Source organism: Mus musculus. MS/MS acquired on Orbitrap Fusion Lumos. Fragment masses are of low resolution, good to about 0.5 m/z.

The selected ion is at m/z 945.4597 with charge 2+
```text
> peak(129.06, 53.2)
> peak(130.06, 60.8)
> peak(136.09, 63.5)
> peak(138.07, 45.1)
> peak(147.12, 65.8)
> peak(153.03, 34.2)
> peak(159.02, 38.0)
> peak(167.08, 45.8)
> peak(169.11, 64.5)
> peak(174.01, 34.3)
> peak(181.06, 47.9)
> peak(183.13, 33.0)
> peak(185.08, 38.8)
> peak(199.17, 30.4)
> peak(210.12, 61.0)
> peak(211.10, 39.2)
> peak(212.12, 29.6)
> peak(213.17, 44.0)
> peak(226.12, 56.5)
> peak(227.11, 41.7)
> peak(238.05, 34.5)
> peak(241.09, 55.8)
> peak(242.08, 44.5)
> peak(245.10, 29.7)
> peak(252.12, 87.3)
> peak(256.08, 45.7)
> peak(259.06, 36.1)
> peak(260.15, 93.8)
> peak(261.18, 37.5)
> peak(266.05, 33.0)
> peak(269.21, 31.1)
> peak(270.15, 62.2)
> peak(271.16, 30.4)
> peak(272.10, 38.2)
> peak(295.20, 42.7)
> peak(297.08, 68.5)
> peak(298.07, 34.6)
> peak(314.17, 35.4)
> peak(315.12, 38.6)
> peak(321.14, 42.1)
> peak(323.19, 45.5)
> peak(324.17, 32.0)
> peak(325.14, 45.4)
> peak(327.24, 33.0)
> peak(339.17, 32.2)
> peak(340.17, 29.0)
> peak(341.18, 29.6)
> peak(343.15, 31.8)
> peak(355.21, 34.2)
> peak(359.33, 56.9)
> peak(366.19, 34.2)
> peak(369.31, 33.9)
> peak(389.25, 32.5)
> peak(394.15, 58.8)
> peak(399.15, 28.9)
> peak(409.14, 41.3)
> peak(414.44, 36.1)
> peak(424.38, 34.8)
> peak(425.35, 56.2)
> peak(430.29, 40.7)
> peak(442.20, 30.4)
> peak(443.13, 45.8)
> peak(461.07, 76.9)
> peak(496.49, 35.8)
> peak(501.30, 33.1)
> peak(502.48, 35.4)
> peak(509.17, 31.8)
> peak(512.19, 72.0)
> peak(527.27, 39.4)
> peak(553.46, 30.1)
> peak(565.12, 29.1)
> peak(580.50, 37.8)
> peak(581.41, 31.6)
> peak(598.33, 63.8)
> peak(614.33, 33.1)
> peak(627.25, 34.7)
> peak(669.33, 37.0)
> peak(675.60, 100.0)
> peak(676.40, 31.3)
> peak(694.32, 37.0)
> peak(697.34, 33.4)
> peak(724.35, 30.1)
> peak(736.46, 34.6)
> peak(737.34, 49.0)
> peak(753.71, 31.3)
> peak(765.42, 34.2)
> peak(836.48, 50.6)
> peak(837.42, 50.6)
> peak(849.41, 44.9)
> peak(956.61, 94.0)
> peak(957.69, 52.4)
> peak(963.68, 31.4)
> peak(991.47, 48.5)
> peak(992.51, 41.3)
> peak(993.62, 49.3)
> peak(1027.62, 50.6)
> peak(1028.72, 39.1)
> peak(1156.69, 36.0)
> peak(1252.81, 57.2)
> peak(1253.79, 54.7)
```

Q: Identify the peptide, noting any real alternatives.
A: [Acetyl]-MEGT[Phospho]PPGAAPSSALAAVLK
Probability correct: 0.98
Alternative assignments: none

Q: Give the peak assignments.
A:
ion	m/z
y_1	147.12
y_2	260.15
y_3	359.33
y_4	430.29
y_5	501.30
y_6	614.33
y_10	956.61
y_11	1027.62
y_14	1252.81
y_15(2+)	675.60
b_1	174.01
y_3-H2O	341.18
b_4-H3PO4	443.13
b_7-H3PO4	694.32
b_8-H3PO4	765.42
y_10 isotope	957.69
y_11 isotope	1028.72
y_14 isotope	1253.79

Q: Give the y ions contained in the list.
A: y1, y2, y3, y4, y5, y6, y10, y11, y14 and y15.

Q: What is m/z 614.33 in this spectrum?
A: m/z 614.33: y_6, the last 6 residues (LAAVLK), charge 1+.

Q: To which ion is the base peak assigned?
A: The ion y_15(2+) gives the peak at m/z 675.60; it corresponds to the last 15 residues (PPGAAPSSALAAVLK), charge 2+.